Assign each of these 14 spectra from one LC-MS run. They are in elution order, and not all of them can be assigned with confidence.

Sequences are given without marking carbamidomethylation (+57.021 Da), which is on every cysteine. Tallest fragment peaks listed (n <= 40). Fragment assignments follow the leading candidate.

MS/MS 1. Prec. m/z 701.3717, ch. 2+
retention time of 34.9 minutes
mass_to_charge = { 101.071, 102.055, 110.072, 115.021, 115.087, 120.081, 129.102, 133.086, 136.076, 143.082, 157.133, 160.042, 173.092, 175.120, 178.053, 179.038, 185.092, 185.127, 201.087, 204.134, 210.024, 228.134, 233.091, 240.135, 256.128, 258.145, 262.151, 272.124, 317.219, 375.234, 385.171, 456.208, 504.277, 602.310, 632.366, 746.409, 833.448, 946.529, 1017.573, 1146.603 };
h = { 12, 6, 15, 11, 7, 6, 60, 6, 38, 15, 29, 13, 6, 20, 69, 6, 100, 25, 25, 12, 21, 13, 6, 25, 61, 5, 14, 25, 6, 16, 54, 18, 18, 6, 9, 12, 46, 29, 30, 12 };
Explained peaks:
102.06	imm E
115.09	int AA-CO
143.08	int AA
157.13	int AL-CO
173.09	int AE-CO
175.12	y1+
185.09	b2+
185.13	int AL
201.09	int AE
228.13	a3+
240.14	int KE-H2O
256.13	b3+
258.15	int KE
262.15	y2+
272.12	int AAE
375.23	y3+
385.17	b4+
456.21	b5+
504.28	y4+
632.37	y5+
746.41	y6+
833.45	y7+
946.53	y8+
1017.57	y9+
1146.60	y10+
Top hit: (+42.01)-AAAEALSNKELSR
Match probability: 99%
Modifications: acetylation on the N-terminus
Bonds covered: 11 of 12
Protein match: Eukaryotic translation initiation factor 4E type 1B (XELAEV_18021360mg, A0A974HRS2)
Taxon: Xenopus laevis
Observed mass: 1400.729 Da
Residues whose order the peaks leave open: A1-A2

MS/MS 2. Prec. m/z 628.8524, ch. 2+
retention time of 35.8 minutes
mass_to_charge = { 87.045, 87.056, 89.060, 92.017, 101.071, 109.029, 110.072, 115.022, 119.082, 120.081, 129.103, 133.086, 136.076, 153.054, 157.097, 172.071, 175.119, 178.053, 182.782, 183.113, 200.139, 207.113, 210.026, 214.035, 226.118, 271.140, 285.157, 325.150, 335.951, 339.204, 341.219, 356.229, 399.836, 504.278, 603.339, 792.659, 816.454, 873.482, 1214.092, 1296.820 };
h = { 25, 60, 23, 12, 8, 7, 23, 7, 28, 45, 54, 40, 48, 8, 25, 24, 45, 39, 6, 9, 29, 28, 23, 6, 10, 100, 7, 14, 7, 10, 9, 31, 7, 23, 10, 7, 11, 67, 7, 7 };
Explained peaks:
87.06	imm N
129.10	a2+
157.10	b2+
172.07	int GGG
175.12	y1+
271.14	b3+
285.16	int GNL
504.28	y4+
603.34	y5+
816.45	y8+
873.48	y9+
Top hit: VGNLGGGVVSIER
Match probability: 99%
Modifications: none
Bonds covered: 7 of 12
Observed mass: 1255.690 Da
Residues whose order the peaks leave open: V1-G2, G6-V8, S10-E12

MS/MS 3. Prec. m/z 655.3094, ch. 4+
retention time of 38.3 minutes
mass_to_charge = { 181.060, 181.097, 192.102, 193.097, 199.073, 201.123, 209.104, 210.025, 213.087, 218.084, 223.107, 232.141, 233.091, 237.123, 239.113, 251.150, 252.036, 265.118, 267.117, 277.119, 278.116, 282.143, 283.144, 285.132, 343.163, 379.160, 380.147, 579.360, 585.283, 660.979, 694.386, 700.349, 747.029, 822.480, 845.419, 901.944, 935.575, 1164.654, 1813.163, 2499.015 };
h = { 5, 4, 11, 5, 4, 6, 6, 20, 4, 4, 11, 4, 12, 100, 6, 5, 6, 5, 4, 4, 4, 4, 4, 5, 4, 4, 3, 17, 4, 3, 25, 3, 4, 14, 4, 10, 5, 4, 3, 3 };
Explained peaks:
213.09	int DP
237.12	a2+
239.11	int TH
265.12	b2+
277.12	int FE
343.16	int NDI
380.15	b3+
579.36	y4+
694.39	y5+
747.03	y18+++
822.48	y6+
901.94	y14++
935.58	y7+
1164.65	y9+
Top hit: TYDPTTHFETTCNDIKDIYKR
Match probability: 90%
Modifications: only the fixed ones
Bonds covered: 8 of 20
Observed mass: 2617.208 Da
Residues whose order the peaks leave open: T1-Y2, P4-H7, F8-C12, N13-D14, I18-R21

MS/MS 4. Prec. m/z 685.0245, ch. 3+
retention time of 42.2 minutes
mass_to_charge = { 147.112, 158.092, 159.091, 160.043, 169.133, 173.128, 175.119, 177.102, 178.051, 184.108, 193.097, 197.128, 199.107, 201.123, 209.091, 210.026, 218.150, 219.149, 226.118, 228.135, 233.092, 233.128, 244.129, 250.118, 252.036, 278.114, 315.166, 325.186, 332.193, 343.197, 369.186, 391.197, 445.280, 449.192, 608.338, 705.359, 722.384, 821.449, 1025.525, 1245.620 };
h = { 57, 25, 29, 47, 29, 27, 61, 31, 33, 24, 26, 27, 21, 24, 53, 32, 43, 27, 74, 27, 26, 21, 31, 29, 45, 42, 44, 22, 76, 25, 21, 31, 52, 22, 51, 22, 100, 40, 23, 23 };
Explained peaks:
147.11	y1+
199.11	b4-NH3++
201.12	y2-NH3+
218.15	y2+
226.12	b2-H2O+
228.14	int LN
244.13	b2+
250.12	int NY-CO
278.11	int NY
315.17	y3-NH3+
325.19	b3-H2O+
332.19	y3+
343.20	b3+
391.20	int NYL
445.28	y4+
608.34	y5+
705.36	y6-NH3+
722.38	y6+
821.45	y7+
1025.53	y9+
1245.62	y11+
Top hit: DKVAGHSLGYGFVNYLNAK
Match probability: 99%
Modifications: none
Bonds covered: 11 of 18
Observed mass: 2052.052 Da
Residues whose order the peaks leave open: D1-K2, A4-L8, G9-Y10, G11-F12

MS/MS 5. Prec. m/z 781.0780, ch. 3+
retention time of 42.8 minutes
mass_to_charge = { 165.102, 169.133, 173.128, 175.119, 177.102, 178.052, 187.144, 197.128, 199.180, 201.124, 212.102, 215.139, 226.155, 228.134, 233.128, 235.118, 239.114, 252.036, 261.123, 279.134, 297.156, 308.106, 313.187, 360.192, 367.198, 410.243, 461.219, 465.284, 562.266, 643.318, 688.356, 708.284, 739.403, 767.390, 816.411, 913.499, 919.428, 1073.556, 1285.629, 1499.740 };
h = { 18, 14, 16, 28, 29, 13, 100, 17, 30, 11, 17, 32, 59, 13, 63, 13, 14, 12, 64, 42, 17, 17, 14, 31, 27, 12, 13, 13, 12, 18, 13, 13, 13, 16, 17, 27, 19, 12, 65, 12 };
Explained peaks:
175.12	y1+
226.16	a3+
360.19	int VPY
643.32	y10++
688.36	y5+
816.41	y6+
1073.56	y8+
1285.63	y10+
1499.74	y12+
Top hit: GVPYVINVTLPDEKQNYVHR
Match probability: 90%
Modifications: none
Bonds covered: 6 of 19
Protein match: ATP-dependent RNA helicase DDX1 (ddx1, A2VD92)
Taxon: Xenopus laevis
Observed mass: 2340.212 Da
Residues whose order the peaks leave open: G1-V8, T9-L10, P11-D12, E13-K14, N16-H19

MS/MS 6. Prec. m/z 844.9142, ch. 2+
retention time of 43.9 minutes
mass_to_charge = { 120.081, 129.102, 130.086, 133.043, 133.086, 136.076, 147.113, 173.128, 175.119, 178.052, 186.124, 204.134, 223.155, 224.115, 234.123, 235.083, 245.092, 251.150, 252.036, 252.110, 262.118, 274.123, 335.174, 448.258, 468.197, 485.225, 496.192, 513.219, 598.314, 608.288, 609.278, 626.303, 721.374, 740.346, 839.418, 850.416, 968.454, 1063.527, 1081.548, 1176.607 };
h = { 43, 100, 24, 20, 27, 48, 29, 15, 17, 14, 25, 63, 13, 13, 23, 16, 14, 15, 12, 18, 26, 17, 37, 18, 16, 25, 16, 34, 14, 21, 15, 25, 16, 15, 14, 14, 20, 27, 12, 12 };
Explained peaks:
120.08	imm F
129.10	y1-H2O+
130.09	y1-NH3+
133.04	imm C(cam)
147.11	y1+
186.12	y2-H2O+
204.13	y2+
223.16	int HI-CO
224.12	int NH-CO
234.12	a2+
245.09	b2-NH3+
251.15	int HI
252.11	int NH
262.12	b2+
274.12	int LC
335.17	y3+
448.26	y4+
485.23	a4+
496.19	b4-NH3+
513.22	b4+
608.29	y5+
609.28	b5-NH3+
626.30	b5+
721.37	y6+
740.35	b6+
839.42	b7+
850.42	y7+
968.45	b8+
1063.53	y9+
1081.55	b9+
1176.61	y10+
Top hit: NFNHINVELCLMGK
Match probability: 99%
Modifications: only the fixed ones
Bonds covered: 11 of 13
Observed mass: 1687.814 Da
Residues whose order the peaks leave open: N1-F2, N3-H4

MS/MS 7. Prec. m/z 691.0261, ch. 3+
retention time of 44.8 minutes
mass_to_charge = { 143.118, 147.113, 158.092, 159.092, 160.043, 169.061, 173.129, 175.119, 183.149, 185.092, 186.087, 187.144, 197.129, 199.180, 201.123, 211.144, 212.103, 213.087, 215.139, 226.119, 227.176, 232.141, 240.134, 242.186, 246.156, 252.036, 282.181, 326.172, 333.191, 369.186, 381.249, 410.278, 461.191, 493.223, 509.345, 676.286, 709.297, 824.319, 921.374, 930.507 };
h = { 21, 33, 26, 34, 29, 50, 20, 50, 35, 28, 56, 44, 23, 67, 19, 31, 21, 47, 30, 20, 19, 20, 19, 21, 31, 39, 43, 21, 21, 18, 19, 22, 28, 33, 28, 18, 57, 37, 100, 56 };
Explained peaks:
147.11	y1+
158.09	a2+
159.09	imm W
169.06	b2-NH3+
186.09	b2+
282.18	int PLA
333.19	y2+
381.25	int PLAV
410.28	int KPLA
461.19	y7++
493.22	y3+
709.30	y5+
824.32	y6+
921.37	y7+
Top hit: GQETILKPLAVPDSECWK
Match probability: 90%
Modifications: only the fixed ones
Bonds covered: 7 of 17
Protein match: La-related protein 6 isoform X1 (larp6.L, A0A1L8H0A5)
Taxon: Xenopus laevis
Observed mass: 2070.056 Da
Residues whose order the peaks leave open: G1-Q2, E3-V11, S14-E15

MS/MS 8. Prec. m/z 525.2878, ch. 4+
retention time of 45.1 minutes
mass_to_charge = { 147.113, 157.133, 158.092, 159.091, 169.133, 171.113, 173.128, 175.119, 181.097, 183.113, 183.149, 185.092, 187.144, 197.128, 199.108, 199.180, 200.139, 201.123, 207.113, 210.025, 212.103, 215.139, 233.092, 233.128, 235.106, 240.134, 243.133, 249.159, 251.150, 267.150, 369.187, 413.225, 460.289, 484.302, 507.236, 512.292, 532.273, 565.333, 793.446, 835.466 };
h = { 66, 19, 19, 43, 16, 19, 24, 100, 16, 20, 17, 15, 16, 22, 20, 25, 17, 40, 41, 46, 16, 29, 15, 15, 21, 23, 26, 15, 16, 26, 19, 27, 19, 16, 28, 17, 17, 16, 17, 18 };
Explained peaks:
147.11	y1+
207.11	b3++
413.23	b3+
484.30	a4+
512.29	b4+
793.45	y7-H2O+
Top hit: RQQVFEELKEHIVDLSK
Match probability: 60%
Runners-up: something unlisted [40%]
Observed mass: 2097.122 Da

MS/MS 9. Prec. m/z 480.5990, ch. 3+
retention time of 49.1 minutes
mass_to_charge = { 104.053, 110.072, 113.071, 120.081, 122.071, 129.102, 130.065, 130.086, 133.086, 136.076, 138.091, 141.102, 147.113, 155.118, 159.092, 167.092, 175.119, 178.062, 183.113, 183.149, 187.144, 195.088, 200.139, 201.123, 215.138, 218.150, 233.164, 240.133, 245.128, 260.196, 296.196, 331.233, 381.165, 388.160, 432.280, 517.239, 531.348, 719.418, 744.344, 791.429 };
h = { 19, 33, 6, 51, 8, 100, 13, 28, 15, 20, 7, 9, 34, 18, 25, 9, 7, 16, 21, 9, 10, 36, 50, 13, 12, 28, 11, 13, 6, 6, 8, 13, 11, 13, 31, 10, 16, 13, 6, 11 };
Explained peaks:
104.05	imm M
110.07	imm H
129.10	y1-H2O+
130.09	y1-NH3+
147.11	y1+
159.09	imm W
200.14	a2+
201.12	y2-NH3+
218.15	y2+
331.23	y3+
381.17	int GHW
432.28	y4+
531.35	y5+
Top hit: NLGHWLGMVTLAK
Match probability: 99%
Modifications: none
Bonds covered: 5 of 12
Observed mass: 1438.775 Da
Residues whose order the peaks leave open: N1-M8

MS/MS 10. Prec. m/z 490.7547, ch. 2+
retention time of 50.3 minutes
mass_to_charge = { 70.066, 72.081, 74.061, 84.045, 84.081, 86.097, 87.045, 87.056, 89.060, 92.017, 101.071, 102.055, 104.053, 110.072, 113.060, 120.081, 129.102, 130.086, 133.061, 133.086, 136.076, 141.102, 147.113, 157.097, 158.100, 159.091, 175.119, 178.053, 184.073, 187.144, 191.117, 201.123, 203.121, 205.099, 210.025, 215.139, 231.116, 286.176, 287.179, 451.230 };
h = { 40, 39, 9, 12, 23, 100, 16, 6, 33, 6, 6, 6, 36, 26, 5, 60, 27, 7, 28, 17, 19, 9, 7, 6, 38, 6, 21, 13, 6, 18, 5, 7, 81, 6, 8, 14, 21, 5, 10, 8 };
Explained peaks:
72.08	imm V
84.05	imm E-H2O
86.10	imm L/I
102.06	imm E
104.05	imm M
120.08	imm F
159.09	imm W
175.12	y1+
203.12	a2+
231.12	b2+
451.23	y3+
Top hit: MVLWFER
Match probability: 65%
Runners-up: something unlisted [35%]
Observed mass: 979.495 Da

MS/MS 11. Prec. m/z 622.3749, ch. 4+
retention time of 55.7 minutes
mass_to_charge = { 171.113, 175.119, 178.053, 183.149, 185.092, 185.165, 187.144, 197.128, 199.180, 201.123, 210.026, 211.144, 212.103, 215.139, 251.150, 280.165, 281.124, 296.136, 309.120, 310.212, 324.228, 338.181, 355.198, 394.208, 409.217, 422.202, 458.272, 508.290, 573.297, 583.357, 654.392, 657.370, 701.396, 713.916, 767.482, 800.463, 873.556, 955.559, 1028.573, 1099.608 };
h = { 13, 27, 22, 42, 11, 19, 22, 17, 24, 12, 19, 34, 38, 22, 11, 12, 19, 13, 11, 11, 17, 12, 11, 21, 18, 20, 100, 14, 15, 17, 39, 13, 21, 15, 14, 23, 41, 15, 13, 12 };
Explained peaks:
183.15	a2+
211.14	b2+
296.14	int ASH
324.23	b3+
338.18	int SHL
355.20	int GPSL
409.22	int IASH
583.36	y5+
654.39	y6+
767.48	y7+
955.56	y9+
Top hit: IPILQTNKGPSLVGISTIASHLVK
Match probability: 90%
Modifications: none
Bonds covered: 6 of 23
Observed mass: 2485.470 Da
Residues whose order the peaks leave open: I1-P2, L4-I15, S16-T17, S20-K24

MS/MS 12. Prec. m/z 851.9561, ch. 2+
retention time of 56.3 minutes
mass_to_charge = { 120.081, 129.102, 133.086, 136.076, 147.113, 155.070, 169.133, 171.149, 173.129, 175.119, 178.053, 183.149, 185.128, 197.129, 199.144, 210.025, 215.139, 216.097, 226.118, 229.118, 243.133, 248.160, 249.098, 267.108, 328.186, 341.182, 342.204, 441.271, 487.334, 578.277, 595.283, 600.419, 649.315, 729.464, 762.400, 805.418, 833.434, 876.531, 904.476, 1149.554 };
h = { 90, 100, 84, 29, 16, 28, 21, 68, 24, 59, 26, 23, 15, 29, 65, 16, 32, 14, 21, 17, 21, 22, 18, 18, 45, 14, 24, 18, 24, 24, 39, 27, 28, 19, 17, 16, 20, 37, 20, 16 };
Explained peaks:
129.10	y1-H2O+
147.11	y1+
171.15	a2+
199.14	b2+
248.16	y2+
328.19	b3+
342.20	int VEL
441.27	b4+
578.28	y5+
649.32	y6+
762.40	y7+
833.43	y8+
904.48	y9+
1149.55	y11+
Top hit: VVELLNMAALATNDTK
Match probability: 99%
Modifications: none
Bonds covered: 11 of 15
Protein match: Symplekin (sympk, Q7ZYV9)
Taxon: Xenopus laevis
Observed mass: 1701.898 Da
Residues whose order the peaks leave open: N6-M7, T12-D14

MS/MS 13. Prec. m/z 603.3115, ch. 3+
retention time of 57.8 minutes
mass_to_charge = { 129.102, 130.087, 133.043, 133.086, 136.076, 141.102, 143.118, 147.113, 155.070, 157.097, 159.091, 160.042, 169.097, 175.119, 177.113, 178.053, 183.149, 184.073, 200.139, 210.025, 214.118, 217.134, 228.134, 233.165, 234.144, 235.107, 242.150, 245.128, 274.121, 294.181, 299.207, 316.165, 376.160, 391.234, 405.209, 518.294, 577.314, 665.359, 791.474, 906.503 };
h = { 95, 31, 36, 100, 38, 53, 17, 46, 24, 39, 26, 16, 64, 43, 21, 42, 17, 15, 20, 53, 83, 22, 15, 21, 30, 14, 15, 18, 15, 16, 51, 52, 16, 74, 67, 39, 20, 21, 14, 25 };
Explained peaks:
129.10	a2+
130.09	y1-NH3+
133.04	imm C(cam)
147.11	y1+
157.10	b2+
214.12	b3+
228.13	int GGL
234.14	y2+
316.17	int PAF
376.16	int NNF
405.21	y4+
518.29	y5+
665.36	y6+
Top hit: VGGLPAFLCNNFIGNSK
Match probability: 90%
Modifications: only the fixed ones
Bonds covered: 7 of 16
Observed mass: 1806.913 Da
Residues whose order the peaks leave open: V1-G2, L4-N11, G14-N15

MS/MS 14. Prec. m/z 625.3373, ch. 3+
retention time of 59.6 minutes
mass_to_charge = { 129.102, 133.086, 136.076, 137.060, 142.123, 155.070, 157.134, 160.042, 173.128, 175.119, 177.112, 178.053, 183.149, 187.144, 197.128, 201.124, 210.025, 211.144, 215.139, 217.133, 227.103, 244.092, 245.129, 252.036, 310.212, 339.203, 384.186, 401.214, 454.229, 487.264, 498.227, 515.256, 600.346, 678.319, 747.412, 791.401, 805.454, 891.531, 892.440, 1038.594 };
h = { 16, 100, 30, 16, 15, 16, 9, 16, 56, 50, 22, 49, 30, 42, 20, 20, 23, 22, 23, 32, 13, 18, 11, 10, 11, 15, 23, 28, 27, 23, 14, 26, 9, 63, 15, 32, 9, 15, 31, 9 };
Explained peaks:
136.08	imm Y
175.12	y1+
187.14	a2+
197.13	b2-H2O+
215.14	b2+
310.21	b3-H2O+
339.20	int PLQ
384.19	y3-NH3+
401.21	y3+
454.23	int PLQD
498.23	y4-NH3+
515.26	y4+
678.32	y5+
791.40	y6+
Top hit: ITISPLQDLTLYNPER as its M+1 isotope
Match probability: 90%
Modifications: none
Bonds covered: 6 of 15
Observed mass: 1872.990 Da (M+1 peak)
Residues whose order the peaks leave open: I1-T2, I3-T10, P14-E15

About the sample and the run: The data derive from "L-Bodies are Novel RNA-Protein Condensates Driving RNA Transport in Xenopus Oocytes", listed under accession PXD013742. Derived from Xenopus laevis. The study isolates L-bodies, RNA-protein condensates involved in RNA localization in Xenopus oocytes, and characterizes their proteome. Cross-linked stage II oocyte lysate was separated by size-exclusion chromatography, and void-volume fraction pools were immunoprecipitated with antibodies against an hnRNP protein or Staufen, or with control IgG, for LC-MS/MS. Sample details: material: oocyte lysate, cross-linked, size-exclusion void-volume fractions; time: stage II oocyte. Proteins were proteolysed with trypsin. Instrument | Q Exactive.